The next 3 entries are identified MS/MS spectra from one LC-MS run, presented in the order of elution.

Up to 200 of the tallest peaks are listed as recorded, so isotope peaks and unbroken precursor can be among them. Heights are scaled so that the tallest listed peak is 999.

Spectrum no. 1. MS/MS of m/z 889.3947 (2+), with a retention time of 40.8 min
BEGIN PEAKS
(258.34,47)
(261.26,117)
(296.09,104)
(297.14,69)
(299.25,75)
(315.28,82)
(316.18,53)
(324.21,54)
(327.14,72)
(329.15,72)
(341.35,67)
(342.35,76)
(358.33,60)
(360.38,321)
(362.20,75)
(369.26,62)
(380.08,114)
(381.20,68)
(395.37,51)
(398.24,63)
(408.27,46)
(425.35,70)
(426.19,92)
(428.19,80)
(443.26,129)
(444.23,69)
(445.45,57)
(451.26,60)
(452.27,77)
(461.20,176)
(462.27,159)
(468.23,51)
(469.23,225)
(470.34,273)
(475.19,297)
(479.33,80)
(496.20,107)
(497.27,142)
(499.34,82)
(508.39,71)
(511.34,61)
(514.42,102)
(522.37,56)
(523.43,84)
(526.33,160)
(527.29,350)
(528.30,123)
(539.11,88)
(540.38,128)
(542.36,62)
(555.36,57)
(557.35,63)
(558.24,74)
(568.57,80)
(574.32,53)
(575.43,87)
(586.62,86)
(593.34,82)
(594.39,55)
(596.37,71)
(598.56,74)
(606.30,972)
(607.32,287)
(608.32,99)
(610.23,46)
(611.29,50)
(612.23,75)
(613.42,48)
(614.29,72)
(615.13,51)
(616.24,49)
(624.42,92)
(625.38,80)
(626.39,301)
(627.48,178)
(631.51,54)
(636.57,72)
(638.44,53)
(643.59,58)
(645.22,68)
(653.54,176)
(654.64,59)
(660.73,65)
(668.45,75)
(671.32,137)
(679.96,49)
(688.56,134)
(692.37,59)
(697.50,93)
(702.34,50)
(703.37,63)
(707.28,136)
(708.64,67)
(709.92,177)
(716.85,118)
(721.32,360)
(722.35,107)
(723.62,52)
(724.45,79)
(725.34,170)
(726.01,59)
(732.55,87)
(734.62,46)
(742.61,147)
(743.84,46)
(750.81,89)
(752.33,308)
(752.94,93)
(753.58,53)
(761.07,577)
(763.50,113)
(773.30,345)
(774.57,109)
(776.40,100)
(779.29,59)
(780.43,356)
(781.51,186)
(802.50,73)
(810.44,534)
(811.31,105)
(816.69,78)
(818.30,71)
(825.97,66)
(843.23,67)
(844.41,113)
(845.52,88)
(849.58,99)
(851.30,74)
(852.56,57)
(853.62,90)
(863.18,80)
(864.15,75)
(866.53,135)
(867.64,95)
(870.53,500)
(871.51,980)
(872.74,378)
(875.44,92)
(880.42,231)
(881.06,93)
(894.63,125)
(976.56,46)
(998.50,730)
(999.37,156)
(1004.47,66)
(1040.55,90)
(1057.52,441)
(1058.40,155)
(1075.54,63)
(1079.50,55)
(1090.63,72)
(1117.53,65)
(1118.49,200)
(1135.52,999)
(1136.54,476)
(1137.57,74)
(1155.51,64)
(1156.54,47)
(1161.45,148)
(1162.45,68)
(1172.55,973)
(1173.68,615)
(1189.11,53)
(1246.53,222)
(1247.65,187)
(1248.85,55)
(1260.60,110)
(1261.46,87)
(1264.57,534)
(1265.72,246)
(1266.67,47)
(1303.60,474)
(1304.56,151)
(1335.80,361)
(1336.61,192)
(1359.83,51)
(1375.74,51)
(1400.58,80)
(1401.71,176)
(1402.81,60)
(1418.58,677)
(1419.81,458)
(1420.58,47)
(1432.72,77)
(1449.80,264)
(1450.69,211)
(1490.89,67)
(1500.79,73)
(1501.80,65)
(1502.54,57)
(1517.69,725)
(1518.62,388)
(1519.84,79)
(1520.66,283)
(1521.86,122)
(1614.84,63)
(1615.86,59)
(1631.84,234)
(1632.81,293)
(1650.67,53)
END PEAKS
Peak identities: 261.26 = y(2) +NK; 360.38 = y(3) +V; 475.19 = y(4) +D; 606.30 = y(5) +M; 721.32 = y(6) +D; 998.50 = y(8) +NY; 1135.52 = y(9) +H; 1264.57 = y(10) +E; 1335.80 = y(11) +A; 1449.80 = y(12) +N; 725.34 = y(12)++; 1520.66 = y(13) +A; 761.07 = y(13)++; 810.44 = y(14)++ +V; 258.34 = b(3) +SAV; 329.15 = b(4) +A; 443.26 = b(5) +N; 514.42 = b(6) +A; 780.43 = b(8) +EH; 1057.52 = b(10) +NY; 1172.55 = b(11) +D; 1303.60 = b(12) +M; 1418.58 = b(13) +D; 1517.69 = b(14) +V; 1631.84 = b(15) +N; 342.35 = y(3)-H2O; 703.37 = y(6)-H2O; 1117.53 = y(9)-H2O; 1118.49 = y(9)-NH3; 1246.53 = y(10)-H2O; 425.35 = b(5)-H2O; 426.19 = b(5)-NH3; 497.27 = b(6)-NH3; 626.39 = b(7)-NH3; 1040.55 = b(10)-NH3; 1155.51 = b(11)-NH3; 1400.58 = b(13)-H2O; 880.42 = precursor-H2O++; 607.32 = y(5) isotope; 722.35 = y(6) isotope; 781.51 = b(8) isotope; 999.37 = y(8) isotope; 1058.40 = b(10) isotope; 1136.54 = y(9) isotope; 1156.54 = b(11)-NH3 isotope; 1173.68 = b(11) isotope; 1247.65 = y(10)-H2O isotope; 1265.72 = y(10) isotope; 1304.56 = b(12) isotope; 1336.61 = y(11) isotope; 1450.69 = y(12) isotope; 1518.62 = b(14) isotope; 1632.81 = b(15) isotope
Best hit: SAVANAEHNYDMDVNK
Reliability: near certain, 99%
Intensity explained: 52%
Measured neutral mass: 1776.775 Da

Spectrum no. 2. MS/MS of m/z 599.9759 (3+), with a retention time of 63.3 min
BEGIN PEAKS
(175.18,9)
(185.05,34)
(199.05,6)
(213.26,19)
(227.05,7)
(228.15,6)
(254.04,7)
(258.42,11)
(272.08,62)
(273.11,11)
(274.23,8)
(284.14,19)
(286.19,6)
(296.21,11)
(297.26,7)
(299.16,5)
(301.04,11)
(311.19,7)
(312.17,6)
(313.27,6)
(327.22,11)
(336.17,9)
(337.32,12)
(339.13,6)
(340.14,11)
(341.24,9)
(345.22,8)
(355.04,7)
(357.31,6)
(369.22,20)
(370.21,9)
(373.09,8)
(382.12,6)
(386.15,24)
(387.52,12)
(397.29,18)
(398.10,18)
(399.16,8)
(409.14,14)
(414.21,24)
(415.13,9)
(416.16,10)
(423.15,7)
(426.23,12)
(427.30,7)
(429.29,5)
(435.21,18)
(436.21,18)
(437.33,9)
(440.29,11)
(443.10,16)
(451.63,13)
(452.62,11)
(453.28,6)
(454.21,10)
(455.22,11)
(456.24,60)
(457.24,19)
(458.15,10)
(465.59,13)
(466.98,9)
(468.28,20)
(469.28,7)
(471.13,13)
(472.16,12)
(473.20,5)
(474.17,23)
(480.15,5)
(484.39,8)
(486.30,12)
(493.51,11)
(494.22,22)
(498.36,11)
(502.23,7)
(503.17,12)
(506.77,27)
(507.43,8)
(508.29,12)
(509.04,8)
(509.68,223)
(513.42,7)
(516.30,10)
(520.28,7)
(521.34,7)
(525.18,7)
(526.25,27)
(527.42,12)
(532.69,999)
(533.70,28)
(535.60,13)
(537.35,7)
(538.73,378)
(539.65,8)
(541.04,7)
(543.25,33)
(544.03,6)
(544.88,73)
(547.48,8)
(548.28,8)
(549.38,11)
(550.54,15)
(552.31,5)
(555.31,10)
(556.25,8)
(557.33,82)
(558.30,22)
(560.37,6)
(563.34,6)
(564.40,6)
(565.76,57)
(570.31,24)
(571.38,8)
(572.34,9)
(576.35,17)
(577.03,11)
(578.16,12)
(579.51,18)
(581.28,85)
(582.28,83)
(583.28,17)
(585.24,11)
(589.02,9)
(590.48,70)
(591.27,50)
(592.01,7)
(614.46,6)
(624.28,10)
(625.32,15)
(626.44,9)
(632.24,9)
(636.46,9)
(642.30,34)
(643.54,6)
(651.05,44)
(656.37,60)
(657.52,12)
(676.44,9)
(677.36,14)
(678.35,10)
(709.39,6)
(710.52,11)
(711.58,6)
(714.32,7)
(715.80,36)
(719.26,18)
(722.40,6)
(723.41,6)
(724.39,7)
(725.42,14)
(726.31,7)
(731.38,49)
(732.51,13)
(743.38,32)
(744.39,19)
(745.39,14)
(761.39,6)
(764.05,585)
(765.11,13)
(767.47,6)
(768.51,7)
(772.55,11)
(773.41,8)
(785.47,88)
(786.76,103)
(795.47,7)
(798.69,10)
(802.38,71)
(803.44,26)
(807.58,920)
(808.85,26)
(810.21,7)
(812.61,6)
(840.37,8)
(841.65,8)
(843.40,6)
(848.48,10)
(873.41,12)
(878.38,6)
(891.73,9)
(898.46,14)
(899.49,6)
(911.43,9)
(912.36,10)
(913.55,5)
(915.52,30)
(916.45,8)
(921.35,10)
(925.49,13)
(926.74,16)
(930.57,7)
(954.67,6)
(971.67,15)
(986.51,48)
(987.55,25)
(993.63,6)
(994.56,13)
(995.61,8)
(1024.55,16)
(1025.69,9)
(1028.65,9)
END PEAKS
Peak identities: 544.88 = y(9)++; 651.05 = y(11)++ +IV; 764.05 = y(13)++ +PE; 509.68 = y(13)+++; 807.58 = y(14)++ +S; 538.73 = y(14)+++; 185.05 = b(2) +AL; 272.08 = b(3) +S; 456.24 = y(4)-NH3; 532.69 = y(14)-H2O+++; 457.24 = y(4)-NH3 isotope
Best hit: ALSPEIVGEEHYQVAR
Reliability: very likely, 95%
Intensity explained: 54%
Measured neutral mass: 1796.906 Da

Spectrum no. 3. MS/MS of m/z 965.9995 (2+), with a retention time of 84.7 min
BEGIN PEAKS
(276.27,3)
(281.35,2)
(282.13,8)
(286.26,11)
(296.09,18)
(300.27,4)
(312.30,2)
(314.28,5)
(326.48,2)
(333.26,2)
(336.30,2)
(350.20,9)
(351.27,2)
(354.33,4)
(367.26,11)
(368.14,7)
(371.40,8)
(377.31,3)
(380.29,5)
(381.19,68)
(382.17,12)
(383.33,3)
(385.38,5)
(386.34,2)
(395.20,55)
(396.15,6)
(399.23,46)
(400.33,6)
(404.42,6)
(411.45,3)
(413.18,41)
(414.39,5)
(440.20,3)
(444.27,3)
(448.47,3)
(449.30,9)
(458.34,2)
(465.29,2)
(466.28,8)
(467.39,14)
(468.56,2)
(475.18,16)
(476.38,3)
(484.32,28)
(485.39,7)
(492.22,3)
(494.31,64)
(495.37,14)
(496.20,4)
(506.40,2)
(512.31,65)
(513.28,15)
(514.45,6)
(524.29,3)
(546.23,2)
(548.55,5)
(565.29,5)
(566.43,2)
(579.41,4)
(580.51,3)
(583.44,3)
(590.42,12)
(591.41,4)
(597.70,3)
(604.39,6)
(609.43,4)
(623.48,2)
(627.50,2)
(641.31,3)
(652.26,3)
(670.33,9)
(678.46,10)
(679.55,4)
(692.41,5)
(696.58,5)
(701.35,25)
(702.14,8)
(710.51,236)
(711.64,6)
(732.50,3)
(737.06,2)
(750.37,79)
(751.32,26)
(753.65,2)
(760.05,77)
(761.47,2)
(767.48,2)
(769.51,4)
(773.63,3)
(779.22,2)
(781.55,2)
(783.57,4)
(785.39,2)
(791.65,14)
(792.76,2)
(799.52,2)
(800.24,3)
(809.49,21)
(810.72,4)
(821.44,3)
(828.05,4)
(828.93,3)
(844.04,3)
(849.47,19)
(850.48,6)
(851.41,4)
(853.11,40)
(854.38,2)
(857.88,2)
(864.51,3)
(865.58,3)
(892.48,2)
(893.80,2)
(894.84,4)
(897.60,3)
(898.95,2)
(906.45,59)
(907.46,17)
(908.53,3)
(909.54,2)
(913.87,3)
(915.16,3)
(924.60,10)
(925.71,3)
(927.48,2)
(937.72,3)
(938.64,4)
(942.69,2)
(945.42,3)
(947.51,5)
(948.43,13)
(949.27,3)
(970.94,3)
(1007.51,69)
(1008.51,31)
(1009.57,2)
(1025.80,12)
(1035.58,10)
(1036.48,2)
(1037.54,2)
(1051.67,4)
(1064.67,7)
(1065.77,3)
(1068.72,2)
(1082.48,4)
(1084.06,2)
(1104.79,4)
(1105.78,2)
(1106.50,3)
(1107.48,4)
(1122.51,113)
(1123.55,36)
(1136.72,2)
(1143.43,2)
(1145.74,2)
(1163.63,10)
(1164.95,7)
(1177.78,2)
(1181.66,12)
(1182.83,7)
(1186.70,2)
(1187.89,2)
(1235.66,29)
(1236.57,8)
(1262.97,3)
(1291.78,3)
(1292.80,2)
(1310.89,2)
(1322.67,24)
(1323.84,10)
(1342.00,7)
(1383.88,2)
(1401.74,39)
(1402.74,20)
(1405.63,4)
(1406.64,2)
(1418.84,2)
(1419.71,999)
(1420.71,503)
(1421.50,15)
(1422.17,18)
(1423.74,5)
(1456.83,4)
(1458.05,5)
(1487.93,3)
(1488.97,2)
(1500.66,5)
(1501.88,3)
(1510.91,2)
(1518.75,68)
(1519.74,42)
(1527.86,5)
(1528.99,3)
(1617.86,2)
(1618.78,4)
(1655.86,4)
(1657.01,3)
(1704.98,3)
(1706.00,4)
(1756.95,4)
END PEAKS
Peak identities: 750.37 = y(6); 906.45 = y(8) +GV; 1007.51 = y(9) +T; 1122.51 = y(10) +D; 1235.66 = y(11) +L; 1322.67 = y(12) +S; 1419.71 = y(13) +P; 710.51 = y(13)++; 1518.75 = y(14) +V; 760.05 = y(14)++; 853.11 = y(16)++ +SV; 413.18 = b(4); 512.31 = b(5) +V; 1401.74 = y(13)-H2O; 701.35 = y(13)-H2O++; 395.20 = b(4)-H2O; 494.31 = b(5)-H2O; 484.32 = a(5); 396.15 = b(4)-H2O isotope; 495.37 = b(5)-H2O isotope; 513.28 = b(5) isotope; 751.32 = y(6) isotope; 907.46 = y(8) isotope; 1008.51 = y(9) isotope; 1123.55 = y(10) isotope; 1236.57 = y(11) isotope; 1323.84 = y(12) isotope; 1402.74 = y(13)-H2O isotope; 1420.71 = y(13) isotope; 1519.74 = y(14) isotope
Best hit: LISVVPSLDTGVC(+57.02)DAQTR
Reliability: near certain, 99%
Intensity explained: 76%
Measured neutral mass: 1929.984 Da

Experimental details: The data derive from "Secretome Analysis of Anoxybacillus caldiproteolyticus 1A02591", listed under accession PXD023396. Biological source: Thermaerobacillus caldiproteolyticus. Secreted proteases of a thermophilic deep-sea hydrothermal vent bacterium were surveyed to understand its role in organic nitrogen degradation. The strain was grown in casein medium and the culture supernatant proteome was analysed in a single run. Conditions of this sample: strain: 1A02591; material: culture supernatant (secretome); medium: casein medium (0.3% casein, 0.2% yeast extract, artificial seawater, pH 7.5); time: 12 h growth at 55°C; extract: TCA/acetone precipitated proteins, trypsin digest; genome: JAEILW000000000. The digesting enzyme was trypsin. Instrument: LTQ Orbitrap Elite, CID. Fragments were measured at unit resolution, so match them within 0.5 m/z.